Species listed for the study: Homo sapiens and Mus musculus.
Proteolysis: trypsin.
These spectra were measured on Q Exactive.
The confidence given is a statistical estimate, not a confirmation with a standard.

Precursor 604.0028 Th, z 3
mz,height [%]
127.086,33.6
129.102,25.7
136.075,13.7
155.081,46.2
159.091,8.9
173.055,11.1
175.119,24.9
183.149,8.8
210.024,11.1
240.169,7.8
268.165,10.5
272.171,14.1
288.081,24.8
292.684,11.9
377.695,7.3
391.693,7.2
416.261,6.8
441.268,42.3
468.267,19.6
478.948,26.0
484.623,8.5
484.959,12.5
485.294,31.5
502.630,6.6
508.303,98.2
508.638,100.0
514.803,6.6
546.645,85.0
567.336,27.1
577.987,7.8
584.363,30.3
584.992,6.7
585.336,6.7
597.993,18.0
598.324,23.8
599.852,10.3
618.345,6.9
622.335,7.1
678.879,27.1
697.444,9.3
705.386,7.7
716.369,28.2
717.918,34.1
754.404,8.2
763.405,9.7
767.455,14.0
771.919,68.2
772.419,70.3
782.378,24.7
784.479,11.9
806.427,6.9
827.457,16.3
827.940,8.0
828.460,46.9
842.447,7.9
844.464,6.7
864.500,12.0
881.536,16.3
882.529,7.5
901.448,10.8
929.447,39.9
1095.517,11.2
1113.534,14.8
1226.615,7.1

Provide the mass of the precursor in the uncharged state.
From (m/z − 1.00728) × 3 we get 1808.987 Da.

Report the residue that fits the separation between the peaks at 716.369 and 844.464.
The gap comes to 128.095. The residue that fits is lysine (K), residue mass 128.095.

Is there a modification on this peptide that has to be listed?
No reportable modification.

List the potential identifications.
GPIWLRGWKGNELQR
Estimated confidence: 99%

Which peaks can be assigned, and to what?
- y1, 175.119
- y3, 416.261
- y6, 716.369
- y7, 844.464
- y10^2, 622.335
- y11^2, 678.879
- y12^2, 771.919
- y13^2, 828.460
- y14^3, 584.992
- b2, 155.081
- b3, 268.165
- b13^2, 754.404
- y12-NH3^2, 763.405
- a2, 127.086
- a3, 240.169
- prec-H2O^3, 597.993
- prec-NH3^3, 598.324
- Imm-W, 159.091
- y12^2 M+1, 772.419